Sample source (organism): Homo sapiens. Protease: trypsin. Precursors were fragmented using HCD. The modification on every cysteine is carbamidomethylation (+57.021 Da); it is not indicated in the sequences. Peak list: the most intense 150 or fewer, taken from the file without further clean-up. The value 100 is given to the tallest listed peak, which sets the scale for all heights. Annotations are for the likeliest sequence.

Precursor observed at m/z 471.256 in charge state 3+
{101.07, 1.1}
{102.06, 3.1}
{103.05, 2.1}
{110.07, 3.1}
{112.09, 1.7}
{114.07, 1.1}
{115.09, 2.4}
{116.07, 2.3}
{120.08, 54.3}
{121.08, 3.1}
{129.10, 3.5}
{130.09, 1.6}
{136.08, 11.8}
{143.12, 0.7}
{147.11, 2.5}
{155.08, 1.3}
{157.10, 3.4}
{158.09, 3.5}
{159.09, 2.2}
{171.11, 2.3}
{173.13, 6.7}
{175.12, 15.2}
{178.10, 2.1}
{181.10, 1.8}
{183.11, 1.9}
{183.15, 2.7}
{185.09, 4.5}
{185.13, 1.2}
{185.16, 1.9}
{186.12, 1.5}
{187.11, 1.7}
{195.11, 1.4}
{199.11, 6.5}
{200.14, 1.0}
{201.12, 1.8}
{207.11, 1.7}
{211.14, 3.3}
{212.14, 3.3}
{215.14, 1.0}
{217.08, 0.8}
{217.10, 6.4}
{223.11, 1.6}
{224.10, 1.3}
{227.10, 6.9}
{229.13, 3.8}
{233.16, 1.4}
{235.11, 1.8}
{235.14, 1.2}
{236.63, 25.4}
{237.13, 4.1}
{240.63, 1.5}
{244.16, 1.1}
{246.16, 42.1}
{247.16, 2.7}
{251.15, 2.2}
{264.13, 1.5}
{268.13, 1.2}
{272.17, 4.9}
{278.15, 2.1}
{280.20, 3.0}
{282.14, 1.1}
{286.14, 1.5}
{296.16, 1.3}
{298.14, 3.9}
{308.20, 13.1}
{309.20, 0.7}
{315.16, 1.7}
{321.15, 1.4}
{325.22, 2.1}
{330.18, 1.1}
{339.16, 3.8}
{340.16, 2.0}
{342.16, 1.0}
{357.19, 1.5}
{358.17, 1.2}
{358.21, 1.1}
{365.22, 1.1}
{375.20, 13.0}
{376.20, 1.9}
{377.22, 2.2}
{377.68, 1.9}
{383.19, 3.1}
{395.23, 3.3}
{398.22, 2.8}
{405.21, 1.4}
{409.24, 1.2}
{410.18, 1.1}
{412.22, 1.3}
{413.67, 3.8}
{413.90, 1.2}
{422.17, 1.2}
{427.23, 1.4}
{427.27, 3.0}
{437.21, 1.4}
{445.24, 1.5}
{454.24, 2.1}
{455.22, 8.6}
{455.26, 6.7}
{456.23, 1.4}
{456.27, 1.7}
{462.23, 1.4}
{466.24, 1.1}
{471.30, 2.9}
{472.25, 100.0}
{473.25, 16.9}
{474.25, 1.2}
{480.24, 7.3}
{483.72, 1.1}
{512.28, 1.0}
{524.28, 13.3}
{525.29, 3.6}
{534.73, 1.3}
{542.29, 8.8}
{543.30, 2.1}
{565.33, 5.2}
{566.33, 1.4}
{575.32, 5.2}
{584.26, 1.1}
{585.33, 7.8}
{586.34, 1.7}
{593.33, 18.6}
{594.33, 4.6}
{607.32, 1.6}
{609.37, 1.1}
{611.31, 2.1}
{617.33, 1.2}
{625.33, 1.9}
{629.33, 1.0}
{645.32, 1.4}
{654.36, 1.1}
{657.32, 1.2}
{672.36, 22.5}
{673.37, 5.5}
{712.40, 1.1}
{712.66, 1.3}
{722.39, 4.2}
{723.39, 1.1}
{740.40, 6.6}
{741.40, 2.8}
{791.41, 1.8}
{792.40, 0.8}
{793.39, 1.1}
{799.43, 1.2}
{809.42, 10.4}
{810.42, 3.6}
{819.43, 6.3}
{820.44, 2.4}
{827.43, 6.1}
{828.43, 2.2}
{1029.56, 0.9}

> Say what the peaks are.
immonium E (102.06); immonium R-NH3 (112.09); immonium F (120.08); immonium F iso1 (121.08); a2 (157.10); y1-NH3 (158.09); internal-PT-CO (171.11); internal-SL-CO (173.13); y1 (175.12); internal-PT-H2O (181.10); internal-SL-H2O (183.11); internal-PL-CO (183.15); b2 (185.09); internal-PP (195.11); internal-PT (199.11); internal-SL (201.12); internal-FS-CO (207.11); internal-PL (211.14); internal-FS-H2O (217.10); internal-PE (227.10); y2-NH3 (229.13); internal-FS (235.11); y4++ (236.63); y4++ iso1 (237.13); y2 (246.16); y2 iso1 (247.16); b3-H2O (268.13); internal-PTP-H2O (278.15); b3 (286.14); internal-PTP (296.16); internal-PEA (298.14); internal-PPL (308.20); internal-PPL iso1 (309.20); y3-H2O (357.19); y3-NH3 (358.17); internal-PLF (358.21); y3 (375.20); y3 iso1 (376.20); b4 (383.19); internal-TPPL (409.24); internal-PLFS (445.24); y4-H2O (454.24); y4-NH3 (455.22); internal-PPLF (455.26); y4-NH3 iso1 (456.23); internal-PPLF iso1 (456.27); b5-H2O (462.23); b5 (480.24); internal-PPLFS (542.29); internal-PPLFS iso1 (543.30); a6 (565.33); a6 iso1 (566.33); b6-H2O (575.32); y5 (585.33); y5 iso1 (586.34); b6 (593.33); b6 iso1 (594.33); y6-H2O (654.36); y6 (672.36); y6 iso1 (673.37); a7 (712.40); b7-H2O (722.39); b7-H2O iso1 (723.39); b7 (740.40); b7 iso1 (741.40); a8 (799.43); b8-H2O (809.42); b8-H2O iso1 (810.42); y7 (819.43); y7 iso1 (820.44); b8 (827.43); b8 iso1 (828.43); y9 (1029.56)

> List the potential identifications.
SPTPPLFSLPEAR (confidence 99%)